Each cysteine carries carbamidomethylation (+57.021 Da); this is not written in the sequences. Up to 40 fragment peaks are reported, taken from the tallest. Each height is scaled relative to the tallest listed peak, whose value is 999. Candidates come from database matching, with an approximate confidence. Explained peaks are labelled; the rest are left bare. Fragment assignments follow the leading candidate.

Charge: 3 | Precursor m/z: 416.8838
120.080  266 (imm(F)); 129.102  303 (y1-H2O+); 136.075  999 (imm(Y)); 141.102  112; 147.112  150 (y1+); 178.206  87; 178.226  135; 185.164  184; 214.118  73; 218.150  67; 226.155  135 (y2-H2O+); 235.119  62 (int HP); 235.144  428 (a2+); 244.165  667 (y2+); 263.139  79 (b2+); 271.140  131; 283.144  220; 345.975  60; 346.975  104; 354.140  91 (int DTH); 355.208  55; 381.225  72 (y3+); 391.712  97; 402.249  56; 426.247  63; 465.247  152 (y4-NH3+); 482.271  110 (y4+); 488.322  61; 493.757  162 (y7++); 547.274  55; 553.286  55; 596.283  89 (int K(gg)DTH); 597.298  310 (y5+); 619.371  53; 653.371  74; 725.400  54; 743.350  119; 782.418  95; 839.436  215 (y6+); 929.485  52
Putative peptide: VYFK(gg)DTHPK [99%]
Modified residues: a diglycine remnant of ubiquitin on K4
Formula: C58H85N15O16
Error: -0.2 ppm
Cleavages seen: 7 of 8
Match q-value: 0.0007
From protein: NADH-cytochrome b5 reductase 3 (CYB5R3, P00387)
Organism: Homo sapiens
Order taken from the database: V1-Y2

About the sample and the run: Material from Homo sapiens was analysed. The sample: strain: HEK293T; material: cells; genotype: mysterin RING finger mutant (H4014N) overexpression; extract: K-ε-GG ubiquitin remnant peptide enrichment. The proteins had been digested by trypsin. MS instrument: Orbitrap Fusion Lumos | fragmentation: HCD.